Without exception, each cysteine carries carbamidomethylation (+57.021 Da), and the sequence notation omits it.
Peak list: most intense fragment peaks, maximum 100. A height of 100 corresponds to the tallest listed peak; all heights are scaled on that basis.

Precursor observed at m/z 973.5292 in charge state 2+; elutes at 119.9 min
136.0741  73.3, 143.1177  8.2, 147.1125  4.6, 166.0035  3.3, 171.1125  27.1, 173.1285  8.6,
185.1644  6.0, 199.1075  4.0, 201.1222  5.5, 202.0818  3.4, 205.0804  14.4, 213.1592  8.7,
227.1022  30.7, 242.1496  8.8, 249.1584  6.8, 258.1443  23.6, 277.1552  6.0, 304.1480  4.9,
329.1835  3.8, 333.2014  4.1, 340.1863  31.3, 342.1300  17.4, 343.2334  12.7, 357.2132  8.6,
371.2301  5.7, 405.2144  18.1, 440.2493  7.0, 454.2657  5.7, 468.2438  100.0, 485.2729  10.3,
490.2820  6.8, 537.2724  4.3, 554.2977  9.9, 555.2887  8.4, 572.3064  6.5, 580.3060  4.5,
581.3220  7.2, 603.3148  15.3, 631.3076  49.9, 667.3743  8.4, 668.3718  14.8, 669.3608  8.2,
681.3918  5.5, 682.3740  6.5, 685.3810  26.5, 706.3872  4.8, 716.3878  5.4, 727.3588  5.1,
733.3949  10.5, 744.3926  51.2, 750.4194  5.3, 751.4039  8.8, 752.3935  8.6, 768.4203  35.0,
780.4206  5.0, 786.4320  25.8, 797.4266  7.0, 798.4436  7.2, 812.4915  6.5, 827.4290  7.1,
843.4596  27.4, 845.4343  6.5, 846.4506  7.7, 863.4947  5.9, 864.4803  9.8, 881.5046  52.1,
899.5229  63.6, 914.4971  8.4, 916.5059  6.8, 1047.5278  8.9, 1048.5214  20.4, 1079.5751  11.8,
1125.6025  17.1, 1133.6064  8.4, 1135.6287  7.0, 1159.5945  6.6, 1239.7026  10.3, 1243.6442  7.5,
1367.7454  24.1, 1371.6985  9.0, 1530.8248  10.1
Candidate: SLGISNITLPELQYLVAD (confidence 0.99)
Modified residues: none; Error: +1.6 ppm; Explained intensity: 58%; Bond coverage: 11 of 17; Organism: Sordaria macrospora; Measured neutral mass: 1945.044 Da; Order not fixed by the main ion series: S1-L2, S5-N6, P10-E11, L12-Q13, Y14-L15, A17-D18
Fragment ions: 136.0741 imm(Y) | 173.1285 a(2)+ | 201.1222 b(2)+ | 205.0804 y(2)+ | 258.1443 b(3)+ | 304.1480 y(3)+ | 340.1863 internal LPE | 343.2334 a(4)+ | 371.2301 b(4)+ | 405.2144 internal LQY | 440.2493 b(5)-H2O+ | 468.2438 internal PELQ | 554.2977 b(6)-H2O+ | 572.3064 b(6)+ | 580.3060 y(5)+ | 631.3076 internal PELQY | 667.3743 b(7)-H2O+ | 668.3718 b(7)-NH3+ | 685.3810 b(7)+ | 744.3926 internal PELQYL | 768.4203 b(8)-H2O+ | 786.4320 b(8)+ | 881.5046 b(9)-H2O+ | 899.5229 b(9)+ | 1047.5278 y(9)+ | 1125.6025 b(11)+ | 1243.6442 y(11)-H2O+

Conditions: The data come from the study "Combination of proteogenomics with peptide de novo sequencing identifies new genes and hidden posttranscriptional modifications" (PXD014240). Organism(s): Sordaria macrospora. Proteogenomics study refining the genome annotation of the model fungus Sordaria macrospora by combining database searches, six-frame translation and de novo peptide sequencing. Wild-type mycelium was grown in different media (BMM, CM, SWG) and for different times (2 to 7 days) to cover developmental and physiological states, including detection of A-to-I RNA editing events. Recorded for this sample: strain: R19027 (wild type); genotype: wild type; genome: PRJNA391581; material: mycelium; time: 7 days; medium: BMM liquid medium; method: trypsin digestion, pH 8. The protein sample was treated with trypsin for digestion.